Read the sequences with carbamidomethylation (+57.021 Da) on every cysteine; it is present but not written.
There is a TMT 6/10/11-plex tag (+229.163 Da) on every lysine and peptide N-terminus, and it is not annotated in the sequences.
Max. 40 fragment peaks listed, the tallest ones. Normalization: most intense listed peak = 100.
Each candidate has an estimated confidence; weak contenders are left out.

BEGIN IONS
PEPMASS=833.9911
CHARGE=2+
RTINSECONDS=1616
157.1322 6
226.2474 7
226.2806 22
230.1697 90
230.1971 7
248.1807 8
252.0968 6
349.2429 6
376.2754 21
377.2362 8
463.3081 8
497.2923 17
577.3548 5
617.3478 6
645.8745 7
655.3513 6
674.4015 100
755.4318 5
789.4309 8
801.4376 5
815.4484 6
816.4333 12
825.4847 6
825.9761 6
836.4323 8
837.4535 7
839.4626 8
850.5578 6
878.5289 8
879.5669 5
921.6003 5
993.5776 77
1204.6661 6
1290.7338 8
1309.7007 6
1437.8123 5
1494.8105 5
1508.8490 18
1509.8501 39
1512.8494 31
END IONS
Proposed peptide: FSGKDPNSK [99%]
Modified residues: only the fixed ones
Elemental formula: C66[13C]12H126N15[15N]3O21
Monoisotopic mass: 1665.9659 Da
Error: +1.1 ppm
Intensity explained: 60%
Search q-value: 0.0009
Protein: DNA-dependent protein kinase catalytic subunit (PRKDC, P78527)
Location: 2260-2268
Species: Homo sapiens
Matched peaks: 674.4015 y4 | 230.1697 whole tag | 993.5776 b5 | 376.2754 y1 | 497.2923 b5^2 | 789.4309 y5 | 377.2362 b1 | 1290.7338 y8 | 463.3081 y2 | 645.8745 y8^2 | 825.4847 precursor-NH3^2 | 617.3478 int(SGKD) | 1204.6661 b7 | 349.2429 a1 | 577.3548 y3

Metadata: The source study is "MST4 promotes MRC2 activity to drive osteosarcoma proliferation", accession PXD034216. Sample: Homo sapiens. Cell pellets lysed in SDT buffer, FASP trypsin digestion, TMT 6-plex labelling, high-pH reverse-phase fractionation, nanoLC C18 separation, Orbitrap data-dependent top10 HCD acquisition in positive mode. Sample details: strain: SaOS-2; material: osteosarcoma cells; tmt mix: MST4 overexpression and empty vector control, three replicates each. Peptides were generated by digestion with trypsin. MS instrument: Orbitrap Fusion | fragmentation: HCD.